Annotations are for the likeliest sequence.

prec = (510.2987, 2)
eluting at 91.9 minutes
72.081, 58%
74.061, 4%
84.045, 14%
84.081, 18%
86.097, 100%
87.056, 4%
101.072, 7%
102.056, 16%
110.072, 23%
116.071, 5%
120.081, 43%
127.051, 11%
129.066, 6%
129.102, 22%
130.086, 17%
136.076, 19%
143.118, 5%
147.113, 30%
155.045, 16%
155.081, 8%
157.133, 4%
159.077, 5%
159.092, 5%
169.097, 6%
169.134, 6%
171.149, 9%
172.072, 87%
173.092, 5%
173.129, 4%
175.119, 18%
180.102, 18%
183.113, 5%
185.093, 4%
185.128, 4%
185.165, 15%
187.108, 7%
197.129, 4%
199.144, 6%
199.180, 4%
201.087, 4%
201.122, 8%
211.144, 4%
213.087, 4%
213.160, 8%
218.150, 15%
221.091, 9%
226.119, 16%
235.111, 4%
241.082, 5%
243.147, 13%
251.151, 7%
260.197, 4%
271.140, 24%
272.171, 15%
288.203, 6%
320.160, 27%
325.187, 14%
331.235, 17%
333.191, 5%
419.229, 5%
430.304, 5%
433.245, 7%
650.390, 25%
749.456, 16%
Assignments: 147.11: y1; 218.15: y2; 331.24: y3; 430.30: y4; 650.39: y6; 749.46: y7; 172.07: b2; 271.14: b3; 129.10: y1-H2O; 130.09: y1-NH3; 201.12: y2-NH3; 155.05: b2-NH3; 243.15: a3; 157.13: internal LA-CO; 171.15: internal VV-CO; 185.13: internal LA; 185.17: internal VL-CO; 199.14: internal VV; 213.16: internal VL; 221.09: internal GY; 320.16: internal VGY; 419.23: internal VVGY; 433.25: internal GYVL; 72.08: immonium V; 84.08: immonium K-NH3; 86.10: immonium L/I; 87.06: immonium N; 136.08: immonium Y
Sequence: GNVVGYVLAK (99%)
Modifications: none
Precursor error: +1.7 ppm
Explained intensity: 65%
Cleavages seen: 7 of 9
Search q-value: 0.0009
Protein match: N-alpha-acetyltransferase daf-31 (daf-31, O61219)
Position in protein: 50-59
Taxon: Caenorhabditis elegans
Observed mass: 1018.583 Da
Order taken from the database: G1-N2, G5-Y6

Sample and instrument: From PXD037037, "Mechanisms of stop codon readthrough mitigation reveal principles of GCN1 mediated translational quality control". Species listed for the study: Caenorhabditis elegans and Homo sapiens. Proteins were proteolysed with trypsin. Instrument: Q Exactive HF; fragmentation: HCD.